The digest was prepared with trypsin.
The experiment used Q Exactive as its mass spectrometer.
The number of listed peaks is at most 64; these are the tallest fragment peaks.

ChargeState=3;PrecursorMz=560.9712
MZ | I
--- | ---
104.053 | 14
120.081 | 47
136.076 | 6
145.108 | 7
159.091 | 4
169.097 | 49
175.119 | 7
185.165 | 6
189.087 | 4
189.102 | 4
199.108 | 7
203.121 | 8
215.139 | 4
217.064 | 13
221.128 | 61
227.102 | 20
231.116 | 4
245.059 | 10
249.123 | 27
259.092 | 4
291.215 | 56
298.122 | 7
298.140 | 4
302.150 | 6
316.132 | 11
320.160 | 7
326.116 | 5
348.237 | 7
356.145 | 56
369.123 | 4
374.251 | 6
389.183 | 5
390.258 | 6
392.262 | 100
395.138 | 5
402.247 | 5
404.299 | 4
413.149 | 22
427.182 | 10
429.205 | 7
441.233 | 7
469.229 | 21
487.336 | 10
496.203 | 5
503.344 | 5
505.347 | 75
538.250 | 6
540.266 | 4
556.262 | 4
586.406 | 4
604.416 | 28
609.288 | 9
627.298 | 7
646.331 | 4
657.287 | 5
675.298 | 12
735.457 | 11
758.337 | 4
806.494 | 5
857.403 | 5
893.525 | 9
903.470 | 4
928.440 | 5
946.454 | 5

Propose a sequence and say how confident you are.
TFAPEEISAMVLTK[iTRAQ4plex]
Certainty: 99%

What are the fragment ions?
| m/z | ion |
|---|---|
| 291.215 | y(1) |
| 392.262 | y(2) |
| 505.347 | y(3) |
| 604.416 | y(4) |
| 735.457 | y(5) |
| 806.494 | y(6) |
| 893.525 | y(7) |
| 249.123 | b(2) |
| 320.160 | b(3) |
| 675.298 | b(6) |
| 946.454 | b(9) |
| 374.251 | y(2)-H2O |
| 487.336 | y(3)-H2O |
| 586.406 | y(4)-H2O |
| 231.116 | b(2)-H2O |
| 302.150 | b(3)-H2O |
| 657.287 | b(6)-H2O |
| 857.403 | b(8)-H2O |
| 928.440 | b(9)-H2O |
| 221.128 | a(2) |
| 169.097 | AP internal |
| 199.108 | PE-CO internal |
| 215.139 | LT internal |
| 227.102 | PE internal |
| 259.092 | EE internal |
| 298.140 | APE internal |
| 356.145 | PEE internal |
| 389.183 | SAMV internal |
| 427.182 | APEE internal |
| 469.229 | PEEI internal |
| 556.262 | PEEIS internal |
| 627.298 | PEEISA internal |
| 104.053 | imm. M |
| 120.081 | imm. F |
| 145.108 | cleaved tag |

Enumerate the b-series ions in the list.
b2, b3, b6 and b9.

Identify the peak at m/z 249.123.
m/z 249.123 corresponds to b(2), i.e. the first 2 residues (TF), charge 1+.

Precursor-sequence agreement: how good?
The calculated m/z is 560.9715, so the error is -0.5 ppm.

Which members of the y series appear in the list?
y1, y2, y3, y4, y5, y6 and y7.